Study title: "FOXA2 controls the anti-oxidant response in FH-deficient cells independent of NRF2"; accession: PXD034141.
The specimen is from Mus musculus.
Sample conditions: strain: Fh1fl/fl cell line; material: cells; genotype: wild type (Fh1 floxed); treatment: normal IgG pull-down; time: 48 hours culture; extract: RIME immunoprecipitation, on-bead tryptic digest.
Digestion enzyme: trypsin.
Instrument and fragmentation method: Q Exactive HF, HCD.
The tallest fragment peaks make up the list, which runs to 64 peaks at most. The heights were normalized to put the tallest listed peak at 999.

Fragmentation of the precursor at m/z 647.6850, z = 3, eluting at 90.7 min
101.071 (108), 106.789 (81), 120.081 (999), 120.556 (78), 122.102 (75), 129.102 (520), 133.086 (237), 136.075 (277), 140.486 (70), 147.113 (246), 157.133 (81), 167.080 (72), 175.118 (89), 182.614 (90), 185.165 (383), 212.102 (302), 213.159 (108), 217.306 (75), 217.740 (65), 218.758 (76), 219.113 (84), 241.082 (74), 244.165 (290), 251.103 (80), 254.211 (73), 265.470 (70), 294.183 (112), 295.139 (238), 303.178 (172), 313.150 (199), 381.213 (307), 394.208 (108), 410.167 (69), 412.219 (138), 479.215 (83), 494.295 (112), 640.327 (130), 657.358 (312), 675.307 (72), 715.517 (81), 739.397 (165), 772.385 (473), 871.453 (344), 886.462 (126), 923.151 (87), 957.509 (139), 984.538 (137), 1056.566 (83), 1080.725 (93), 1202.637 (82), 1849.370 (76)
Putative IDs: {"VLDPNTVFALVN[Deamidated]YISFK": "very strong, 99%"}
Modified residues: deamidation on N12; Elemental formula: C93H141N19O26; Share of listed intensity explained: 70%; Cleavages seen: 12 of 16; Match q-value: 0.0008; Protein: Alpha-1-antiproteinase (SERPINA1, P34955); Residues: 197-213; Species: Bos taurus; Observed mass: 1940.033 Da; Stretches of unproven order: V1-L2, D3-T6
Annotation:
101.071 108 unassigned
106.789 81 unassigned
120.081 999 immonium F
120.556 78 unassigned
122.102 75 unassigned
129.102 520 y1-H2O
133.086 237 unassigned
136.075 277 immonium Y
140.486 70 unassigned
147.113 246 y1
157.133 81 unassigned
167.080 72 unassigned
175.118 89 unassigned
182.614 90 unassigned
185.165 383 a2
212.102 302 PN internal
213.159 108 b2
217.306 75 unassigned
217.740 65 unassigned
218.758 76 unassigned
219.113 84 FA internal
241.082 74 unassigned
244.165 290 unassigned
251.103 80 unassigned
254.211 73 unassigned
265.470 70 unassigned
294.183 112 y2
295.139 238 PNT-H2O internal
303.178 172 unassigned
313.150 199 PNT internal
381.213 307 y3
394.208 108 unassigned
410.167 69 unassigned
412.219 138 PNTV internal
479.215 83 N[Deamidated]YIS internal
494.295 112 y4
640.327 130 b6
657.358 312 y5
675.307 72 unassigned
715.517 81 unassigned
739.397 165 b7
772.385 473 y6
871.453 344 y7
886.462 126 b8
923.151 87 unassigned
957.509 139 b9
984.538 137 y8
1056.566 83 unassigned
1080.725 93 unassigned
1202.637 82 y10
1849.370 76 unassigned